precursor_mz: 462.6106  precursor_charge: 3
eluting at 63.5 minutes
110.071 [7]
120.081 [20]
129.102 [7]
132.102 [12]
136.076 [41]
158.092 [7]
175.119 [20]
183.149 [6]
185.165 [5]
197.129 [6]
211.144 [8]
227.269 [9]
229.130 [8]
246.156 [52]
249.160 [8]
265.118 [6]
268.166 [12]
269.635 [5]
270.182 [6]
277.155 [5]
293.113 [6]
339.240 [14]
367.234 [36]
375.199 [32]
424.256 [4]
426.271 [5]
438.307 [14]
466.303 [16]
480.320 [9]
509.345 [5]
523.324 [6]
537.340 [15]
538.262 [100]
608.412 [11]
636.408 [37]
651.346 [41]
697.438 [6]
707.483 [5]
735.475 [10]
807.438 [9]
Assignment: VPLGVIGVIYEAR, 0.99
Elemental formula: C65H108N16O17 | Monoisotopic mass: 1384.8078 Da | Precursor error: +1.5 ppm | Matched intensity: 87% | Backbone bonds with an ion: 10 of 12 | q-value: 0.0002 | Precursor neutral mass: 1384.810 Da
Identified fragments: 175.12 y1 +R, 246.16 y2 +A, 375.20 y3 +E, 538.26 y4 +Y, 269.64 y4²⁺, 651.35 y5 +I, 807.44 y7 +GV, 197.13 b2 +VP, 367.23 b4 +LG, 466.30 b5 +V, 636.41 b7 +IG, 735.48 b8 +V, 158.09 y1-NH3, 229.13 y2-NH3, 339.24 a4, 438.31 a5, 608.41 a7, 707.48 a8, 183.15 int. PL-CO, 211.14 int. PL, 249.16 int. IY-CO, 265.12 int. YE-CO, 268.17 int. PLG, 270.18 int. LGV, 277.16 int. IY, 293.11 int. YE, 480.32 int. PLGVI, 537.34 int. PLGVIG, 136.08 immonium Y

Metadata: Proteolysis was carried out with trypsin. The fragmentation method was HCD.